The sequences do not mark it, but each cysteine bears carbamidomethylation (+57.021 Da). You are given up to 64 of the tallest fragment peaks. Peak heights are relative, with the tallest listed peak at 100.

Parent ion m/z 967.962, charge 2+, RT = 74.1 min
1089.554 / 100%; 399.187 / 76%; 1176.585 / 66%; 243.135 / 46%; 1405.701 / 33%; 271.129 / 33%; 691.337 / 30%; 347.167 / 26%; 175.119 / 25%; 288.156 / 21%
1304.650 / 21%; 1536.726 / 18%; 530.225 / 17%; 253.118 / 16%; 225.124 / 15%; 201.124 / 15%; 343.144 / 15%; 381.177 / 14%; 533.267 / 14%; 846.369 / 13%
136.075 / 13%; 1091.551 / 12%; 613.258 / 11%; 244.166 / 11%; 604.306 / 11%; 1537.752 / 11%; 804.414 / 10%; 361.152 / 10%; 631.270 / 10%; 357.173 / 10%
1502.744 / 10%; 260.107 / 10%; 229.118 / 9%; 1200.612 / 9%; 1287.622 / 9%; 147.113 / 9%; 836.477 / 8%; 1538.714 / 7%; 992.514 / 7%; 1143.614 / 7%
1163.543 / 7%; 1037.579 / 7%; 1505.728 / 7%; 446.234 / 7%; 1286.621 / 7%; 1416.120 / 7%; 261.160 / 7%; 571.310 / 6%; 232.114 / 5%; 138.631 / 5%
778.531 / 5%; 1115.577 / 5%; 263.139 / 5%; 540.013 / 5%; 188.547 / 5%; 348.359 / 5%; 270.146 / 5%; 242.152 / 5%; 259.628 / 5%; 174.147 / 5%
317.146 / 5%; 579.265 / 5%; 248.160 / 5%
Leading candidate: [Acetyl]-DIQMTQSPSTLSASVGDR - 0.99
Molecular formula: C78H131N23O32S
Calculated mass: 1933.9051 Da
Matched intensity: 72%
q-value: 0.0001
Ions assigned:
y1	175.12
internal-LS	201.12
internal-IQ	242.15
a2	243.14
b2-H2O	253.12
internal-QM	260.11
b2	271.13
internal-TQS	317.15
internal-QMT-H2O	343.14
y3	347.17
internal-QMT	361.15
b3-H2O	381.18
b3	399.19
y4	446.23
b4	530.23
y5	533.27
y6	604.31
b5-H2O	613.26
b5	631.27
y7	691.34
y8	804.41
b7	846.37
y10	992.51
y11	1089.55
y12	1176.59
y13-H2O	1286.62
y13-NH3	1287.62
y13	1304.65
y14	1405.70
y15	1536.73

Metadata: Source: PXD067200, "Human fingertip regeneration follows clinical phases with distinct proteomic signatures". Species of origin: Homo sapiens. Protease used: trypsin. What were the spectra measured on? Q Exactive HF.